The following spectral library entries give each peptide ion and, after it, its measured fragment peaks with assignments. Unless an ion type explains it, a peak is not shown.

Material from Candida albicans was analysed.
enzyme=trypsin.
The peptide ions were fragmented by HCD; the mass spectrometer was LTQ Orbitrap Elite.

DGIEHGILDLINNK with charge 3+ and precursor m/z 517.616
	110.072 [80] "H immonium"
	129.103 [89] "y1-18"
	130.087 [23] "y1-17"
	145.062 [16] "a2"
	147.114 [34] "y1"
	173.057 [12] "b2"
	243.146 [7] "y2-18"
	244.130 [27] "y2-17"
	261.158 [100] "y2"
	306.120 [7] "internal EHG-18"
	308.172 [8] "internal HGI"
	324.133 [15] "internal EHG"
	358.174 [25] "y3-17"
	375.201 [63] "y3"
	437.217 [11] "internal GIEH"
	488.286 [48] "y4"
	524.250 [7] "a5"
	552.245 [11] "b5"
	591.254 [12] "b6-18"
	601.371 [24] "y5"
	609.266 [47] "b6"
	694.354 [17] "b13-17^2+"
	704.343 [8] "b7-18"
	716.398 [27] "y6"
	722.351 [35] "b7"
	829.485 [10] "y7"
	835.442 [9] "b8"
	950.464 [21] "b9"
Certainty: very high

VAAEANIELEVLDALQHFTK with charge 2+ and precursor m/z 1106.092
	102.056 [15] "E immonium"
	110.072 [31] "H immonium"
	129.103 [11] "y1-18"
	143.082 [32] "internal AA"
	143.119 [30] "a2"
	147.114 [15] "y1"
	171.114 [93] "b2"
	173.092 [12] "internal AE-28"
	186.088 [26] "internal AN"
	200.140 [16] "internal NI-28"
	201.088 [71] "internal AE"
	228.136 [20] "internal NI"
	229.120 [13] "internal EV"
	242.151 [71] "b3"
	243.134 [16] "internal IE"
	248.162 [17] "y2"
	257.143 [13] "internal HF-28"
	272.126 [82] "internal AAE"
	285.134 [28] "internal HF"
	297.121 [15] "internal EAN-18"
	299.172 [19] "internal ANI"
	300.157 [18] "internal LDA"
	315.132 [31] "internal EAN"
	339.168 [10] "internal NIE-18"
	343.163 [54] "internal AAEA"
	343.200 [27] "a4"
	353.184 [13] "b4-18"
	357.178 [14] "internal NIE"
	371.195 [47] "b4"
	386.169 [26] "internal AEAN"
	395.232 [35] "y3"
	428.215 [24] "internal EANI"
	442.233 [31] "b5"
	514.285 [12] "y4-18"
	532.292 [86] "y4"
	539.249 [62] "b6-17"
	556.275 [51] "b6"
	641.367 [14] "a7"
	643.326 [21] "y5-17"
	652.332 [28] "b7-17"
	660.350 [46] "y5"
	669.361 [47] "b7"
	773.434 [28] "y6"
	781.378 [11] "b8-17"
	798.406 [23] "b8"
	844.472 [63] "y7"
	911.487 [9] "b9"
	959.500 [60] "y8"
	1040.539 [12] "b10"
	1072.584 [61] "y9"
	1171.653 [57] "y10"
	1282.680 [14] "y11-18"
	1300.696 [65] "y11"
	1413.786 [60] "y12"
	1524.818 [20] "y13-18"
	1525.820 [21] "y13-18 isotope"
	1542.824 [100] "y13"
	1655.904 [27] "y14"
	1769.957 [27] "y15"
Certainty: very high

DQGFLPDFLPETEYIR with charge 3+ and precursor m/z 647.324
	101.072 [14] "Q immonium"
	102.056 [21] "E immonium"
	120.082 [100] "F immonium"
	136.077 [63] "Y immonium"
	158.093 [4] "y1-17"
	175.120 [26] "y1"
	227.068 [4] "b2-17"
	244.094 [12] "b2"
	301.117 [9] "b3"
	326.173 [4] "internal LPD"
	340.188 [8] "internal LPE"
	360.158 [9] "internal PDF"
	445.229 [4] "y7-18^2+"
	448.186 [5] "b4"
	451.268 [6] "y3"
	454.230 [11] "y7^2+"
	533.272 [30] "a5"
	561.269 [6] "b5"
	681.360 [18] "y5"
	810.403 [10] "y6"
	907.459 [46] "y7"
	920.413 [5] "b8"
Certainty: very high

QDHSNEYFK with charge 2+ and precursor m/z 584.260
	101.072 [10] "a1"
	101.108 [5] "K immonium"
	102.056 [6] "E immonium"
	110.072 [81] "H immonium"
	120.082 [100] "F immonium"
	129.103 [93] "y1-18"
	130.087 [65] "y1-17"
	136.077 [84] "Y immonium"
	147.114 [86] "y1"
	202.084 [6] "internal SN"
	216.099 [5] "a2"
	225.101 [9] "internal HS"
	226.084 [18] "b2-18"
	227.068 [6] "b2-17"
	244.094 [9] "b2"
	253.095 [8] "internal DH"
	276.173 [7] "y2-18"
	285.137 [6] "y4-17^2+"
	294.183 [46] "y2"
	331.127 [11] "internal SNE"
	347.136 [9] "b6-18^2+"
	363.143 [12] "b3-18"
	364.127 [17] "b3-17"
	381.154 [6] "b3"
	407.158 [5] "internal NEY"
	428.665 [4] "b7-18^2+"
	450.175 [6] "b4-18"
	451.159 [13] "b4-17"
	453.710 [7] "y7-18^2+"
	457.247 [12] "y3"
	462.716 [15] "y7^2+"
	468.185 [12] "b4"
	494.191 [5] "internal SNEY"
	564.218 [7] "b5-18"
	565.203 [18] "b5-17"
	575.255 [20] "p-18^2+"
	575.750 [29] "p-17^2+"
	582.229 [5] "b5"
	586.286 [8] "y4"
	693.261 [23] "b6-18"
	694.249 [46] "b6-17"
	700.338 [7] "y5"
	711.274 [16] "b6"
	787.366 [25] "y6"
	856.331 [13] "b7-18"
	857.308 [19] "b7-17"
	874.330 [8] "b7"
	924.426 [10] "y7"
	1003.390 [4] "b8-18"
	1004.382 [4] "b8-17"
Certainty: very high

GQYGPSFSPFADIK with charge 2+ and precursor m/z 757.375
	101.072 [21] "Q immonium"
	120.082 [49] "F immonium"
	129.103 [49] "y1-18"
	130.087 [23] "y1-17"
	136.077 [88] "Y immonium"
	147.114 [46] "y1"
	158.092 [9] "a2"
	169.062 [41] "b2-17"
	186.089 [100] "b2"
	260.199 [28] "y2"
	300.156 [7] "internal ADI"
	349.152 [8] "b3"
	375.226 [7] "y3"
	431.196 [21] "internal PFAD"
	446.264 [8] "y4"
	554.792 [11] "y10^2+"
	690.387 [43] "y6"
	777.419 [26] "y7"
	924.490 [15] "y8"
	1011.519 [15] "y9"
	1108.570 [25] "y10"
	1165.595 [27] "y11"
	1328.662 [8] "y12"
Certainty: very high

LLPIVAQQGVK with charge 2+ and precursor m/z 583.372
	101.072 [18] "Q immonium"
	129.103 [68] "y1-18"
	130.087 [48] "y1-17"
	147.114 [76] "y1"
	199.182 [100] "a2"
	227.176 [29] "b2"
	470.289 [33] "y9^2+"
	630.362 [38] "y6"
	729.430 [95] "y7"
	842.521 [23] "y8"
	939.572 [28] "y9"
Certainty: very high